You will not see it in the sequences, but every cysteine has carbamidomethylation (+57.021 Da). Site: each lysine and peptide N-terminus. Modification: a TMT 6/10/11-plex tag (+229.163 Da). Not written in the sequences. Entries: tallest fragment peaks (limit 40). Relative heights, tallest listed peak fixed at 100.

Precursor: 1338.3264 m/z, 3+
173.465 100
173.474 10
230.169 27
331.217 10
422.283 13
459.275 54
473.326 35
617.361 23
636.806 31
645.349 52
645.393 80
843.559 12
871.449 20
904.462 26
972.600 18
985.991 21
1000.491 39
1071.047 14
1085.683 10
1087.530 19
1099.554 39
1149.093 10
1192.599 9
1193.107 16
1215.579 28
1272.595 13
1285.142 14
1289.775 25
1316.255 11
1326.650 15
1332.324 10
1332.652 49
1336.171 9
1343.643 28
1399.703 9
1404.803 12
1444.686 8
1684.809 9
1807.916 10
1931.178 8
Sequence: TQWPEESQGATGQSVGGLYCNEDGFLELTRPK
Certainty: confident
Mods: only the fixed ones
Theoretical neutral mass: 4011.9678 Da
Mass error: -2.6 ppm
Share of listed intensity explained: 82%
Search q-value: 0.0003
Protein: Uncharacterized protein (CTHT_0009310, G0S0A3)
Organism: Chaetomium thermophilum
Residues the ladder does not order: P4-E5, G12-Q13, G17-L18, C20-E22, G24-F25, L28-R30, P31-K32
Labelled peaks:
y2	473.326
y5	843.559
y5^2+	422.283
y6	972.600
y7	1085.683
y9	1289.775
y9^2+	645.393
y10	1404.803
y13	1807.916
y13^2+	904.462
y14^2+	985.991
y16^2+	1071.047
y17^2+	1099.554
y18^2+	1149.093
y19^2+	1192.599
y21^2+	1285.142
y24^2+	1399.703
y29^2+	1684.809
b1	331.217
b2	459.275
b3	645.349
b5	871.449
b6	1000.491
b7	1087.530
b8	1215.579
b9	1272.595
b10	1343.643
b11	1444.686
y22-H2O^2+	1326.650
a3	617.361
p-H2O^3+	1332.324
p-NH3^3+	1332.652
intact tag	230.169
y19^2+ isotope	1193.107

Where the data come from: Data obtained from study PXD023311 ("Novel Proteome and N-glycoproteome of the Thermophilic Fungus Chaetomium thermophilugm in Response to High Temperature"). The sample originates from Thermochaetoides thermophila. Conditions of this sample: strain: CGMCC 3.17990; material: mycelium; medium: CCM medium; time: 3 days growth; temperature: 30, 50 and 55 °C mixed in one TMT set; fraction: 17. The digestion used trypsin. Fragment spectra were generated by HCD and measured on Q Exactive Plus.